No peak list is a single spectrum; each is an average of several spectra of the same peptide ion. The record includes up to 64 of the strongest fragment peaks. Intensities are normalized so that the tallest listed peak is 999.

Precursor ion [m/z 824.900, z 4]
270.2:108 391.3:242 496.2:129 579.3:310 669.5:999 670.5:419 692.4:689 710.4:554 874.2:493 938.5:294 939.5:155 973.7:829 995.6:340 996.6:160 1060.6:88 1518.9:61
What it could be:
1. RLAGAAEPGDGPTSAGAATGAGGDVEGRPTEEPFK | 60%
Peak assignments: {"669.5": "b7", "973.7": "y20²⁺", "874.2": "y17²⁺", "670.5": "b7 iso1", "995.6": "b11", "938.5": "b10", "391.3": "y3", "996.6": "b11 iso1", "939.5": "b10 iso1", "270.2": "b2", "1060.6": "y9"}

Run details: Material from Zea mays was analysed. Fragmentation technique: HCD. MS2 resolution: low (0.5 m/z tolerance).